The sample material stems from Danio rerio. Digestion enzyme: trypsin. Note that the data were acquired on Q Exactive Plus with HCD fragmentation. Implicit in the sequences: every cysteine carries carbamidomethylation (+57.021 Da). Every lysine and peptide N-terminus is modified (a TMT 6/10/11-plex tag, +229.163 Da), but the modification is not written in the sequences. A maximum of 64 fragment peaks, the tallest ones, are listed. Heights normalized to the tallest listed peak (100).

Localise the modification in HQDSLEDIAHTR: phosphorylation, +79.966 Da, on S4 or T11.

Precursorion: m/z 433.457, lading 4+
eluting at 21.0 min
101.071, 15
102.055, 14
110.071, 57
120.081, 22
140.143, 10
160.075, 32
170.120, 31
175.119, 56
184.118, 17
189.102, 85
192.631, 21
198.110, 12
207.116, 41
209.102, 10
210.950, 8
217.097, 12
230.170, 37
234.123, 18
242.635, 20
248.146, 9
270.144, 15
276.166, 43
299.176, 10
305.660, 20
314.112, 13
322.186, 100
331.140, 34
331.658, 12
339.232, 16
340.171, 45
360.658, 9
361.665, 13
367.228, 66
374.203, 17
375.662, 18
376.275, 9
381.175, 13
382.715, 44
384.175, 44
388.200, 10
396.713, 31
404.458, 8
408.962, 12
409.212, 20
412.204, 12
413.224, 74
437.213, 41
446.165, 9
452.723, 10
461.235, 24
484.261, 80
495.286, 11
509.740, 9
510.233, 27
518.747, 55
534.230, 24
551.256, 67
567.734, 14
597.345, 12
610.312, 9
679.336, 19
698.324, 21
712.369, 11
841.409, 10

The modification is located at S4, i.e. HQDS(ph)LEDIAHTR. There is a fit between y2 at 276.166, y3 at 413.224 and y4 at 484.261 and S4, and none between y2 at 276.166, y3 at 413.224 and y4 at 484.261 and T11.

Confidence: firm, 99%
Explained peaks:
101.07,imm Q
102.06,imm E
110.07,imm H
175.12,y1
184.12,b1²⁺
198.11,y3-H2O²⁺
207.12,y3²⁺
209.10,internal-AH
230.17,whole tag
234.12,y4-NH3²⁺
242.64,y4²⁺
248.15,b2²⁺
276.17,y2
299.18,y5²⁺
305.66,b3²⁺
322.19,internal-IAH
339.23,a1
340.17,b4-H3PO4²⁺
367.23,b1
396.71,b5-H3PO4²⁺
408.96,prec-H3PO4⁴⁺
409.21,prec-H3PO4⁴⁺ 13C
412.20,y7-H2O²⁺
413.22,y3
437.21,internal-DIAH
461.24,b6-H3PO4²⁺
484.26,y4
495.29,b2
518.75,b7-H3PO4²⁺
567.73,b7²⁺
597.35,y5
610.31,b3
679.34,b4-H3PO4
712.37,y6
841.41,y7